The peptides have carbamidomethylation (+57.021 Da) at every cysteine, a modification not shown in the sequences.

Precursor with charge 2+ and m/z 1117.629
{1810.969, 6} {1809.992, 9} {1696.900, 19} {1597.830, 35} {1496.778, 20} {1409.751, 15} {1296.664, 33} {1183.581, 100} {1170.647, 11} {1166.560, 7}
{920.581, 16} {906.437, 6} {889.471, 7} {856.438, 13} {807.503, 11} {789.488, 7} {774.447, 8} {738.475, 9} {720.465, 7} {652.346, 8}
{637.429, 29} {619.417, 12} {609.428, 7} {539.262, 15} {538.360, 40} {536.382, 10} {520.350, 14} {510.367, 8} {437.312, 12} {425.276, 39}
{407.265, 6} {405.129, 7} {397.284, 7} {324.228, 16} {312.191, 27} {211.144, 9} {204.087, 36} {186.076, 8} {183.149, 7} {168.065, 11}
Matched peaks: 539.262 [y4], 652.346 [y5 +I], 856.438 [y7 +GF], 1183.581 [y10 +PTE], 1296.664 [y11 +I], 1409.751 [y12 +L], 1496.778 [y13 +S], 1597.830 [y14 +T], 1696.900 [y15 +V], 1809.992 [y16 +L], 312.191 [b3 +TPI], 425.276 [b4 +L], 538.360 [b5 +L], 637.429 [b6 +V], 738.475 [b7 +T], 1166.560 [y10-NH3], 407.265 [b4-H2O], 520.350 [b5-H2O], 619.417 [b6-H2O], 720.465 [b7-H2O], 807.503 [b8-H2O], 920.581 [b9-H2O], 510.367 [a5], 609.428 [a6], 183.149 [internal PI-CO], 211.144 [internal PI], 324.228 [internal PIL], 437.312 [internal PILL], 536.382 [internal PILLV]
Hits:
1) TPILLVTSLIPTEGFINFMK | secure, 99%
Modifications: none
Chemical formula: C106H172N22O28S
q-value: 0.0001
Protein match: Uncharacterized protein (PSYICH_LOCUS14928, A0A9P0GMS7)
Observed mass: 2233.243 Da
Order not shown by the fragments: T1-I3, P11-E13, G14-F15, N17-K20

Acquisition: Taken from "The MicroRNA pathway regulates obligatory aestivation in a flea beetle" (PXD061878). Derived from Psylliodes chrysocephalus. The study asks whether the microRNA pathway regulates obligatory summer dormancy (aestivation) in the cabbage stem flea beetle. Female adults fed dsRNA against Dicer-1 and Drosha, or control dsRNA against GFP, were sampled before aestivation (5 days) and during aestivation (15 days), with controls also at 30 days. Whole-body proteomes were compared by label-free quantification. Sample details: material: whole body, adult females (pool of 4). Digestion: trypsin. MS instrument: Q Exactive | fragmentation: HCD.